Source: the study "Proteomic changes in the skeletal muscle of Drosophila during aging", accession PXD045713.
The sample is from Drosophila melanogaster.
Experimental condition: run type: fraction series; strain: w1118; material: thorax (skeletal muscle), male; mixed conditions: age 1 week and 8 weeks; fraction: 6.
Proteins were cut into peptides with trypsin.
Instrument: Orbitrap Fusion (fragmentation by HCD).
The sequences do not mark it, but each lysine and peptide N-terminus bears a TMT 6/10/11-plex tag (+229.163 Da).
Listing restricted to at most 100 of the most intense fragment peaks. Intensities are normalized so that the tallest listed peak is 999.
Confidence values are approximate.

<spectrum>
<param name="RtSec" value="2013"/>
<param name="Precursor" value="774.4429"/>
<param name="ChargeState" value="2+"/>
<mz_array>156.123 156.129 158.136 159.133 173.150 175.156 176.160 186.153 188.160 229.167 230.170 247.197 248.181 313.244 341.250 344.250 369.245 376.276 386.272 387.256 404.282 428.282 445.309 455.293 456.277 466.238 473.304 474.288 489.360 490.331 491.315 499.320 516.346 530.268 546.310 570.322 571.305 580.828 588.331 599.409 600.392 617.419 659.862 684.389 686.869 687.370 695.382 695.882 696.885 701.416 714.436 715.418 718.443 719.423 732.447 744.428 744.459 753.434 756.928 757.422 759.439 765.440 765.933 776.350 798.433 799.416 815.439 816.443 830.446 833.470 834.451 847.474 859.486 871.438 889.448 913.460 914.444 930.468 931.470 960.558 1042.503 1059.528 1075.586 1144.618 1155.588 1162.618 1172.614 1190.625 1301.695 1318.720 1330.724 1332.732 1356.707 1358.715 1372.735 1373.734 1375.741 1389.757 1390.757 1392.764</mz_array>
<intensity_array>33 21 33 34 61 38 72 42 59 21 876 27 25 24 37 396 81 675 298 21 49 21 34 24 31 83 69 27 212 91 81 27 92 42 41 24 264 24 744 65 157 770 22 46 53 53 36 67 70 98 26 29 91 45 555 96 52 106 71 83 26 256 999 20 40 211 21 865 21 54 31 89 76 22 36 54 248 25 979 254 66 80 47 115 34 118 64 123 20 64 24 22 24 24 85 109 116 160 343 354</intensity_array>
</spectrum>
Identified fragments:
376.28,y1 +K
489.36,y2 +L
617.42,y3 +Q
732.45,y4 +D
847.47,y5 +D
960.56,y6 +L
1075.59,y7 +D
1162.62,y8 +S
386.27,b1 +R
473.30,b2 +S
588.33,b3 +D
701.42,b4 +L
816.44,b5 +D
931.47,b6 +D
466.24,b6++
1059.53,b7 +Q
530.27,b7++
1172.61,b8 +L
599.41,y3-H2O
600.39,y3-NH3
714.44,y4-H2O
715.42,y4-NH3
830.45,y5-NH3
455.29,b2-H2O
456.28,b2-NH3
570.32,b3-H2O
571.31,b3-NH3
684.39,b4-NH3
798.43,b5-H2O
799.42,b5-NH3
913.46,b6-H2O
914.44,b6-NH3
1042.50,b7-NH3
1155.59,b8-NH3
445.31,a2
1144.62,a8
765.44,p-H2O++
765.93,p-NH3++
230.17,intact tag
Shortlist:
1. RSDLDDQLK	99%
Mods: only the fixed ones
Chemical formula: C60[13C]8H116N16[15N]2O22
Error: -0.5 ppm
Share of listed intensity explained: 70%
Backbone bonds with an ion: 8 of 8
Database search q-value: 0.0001
Measured neutral mass: 1546.871 Da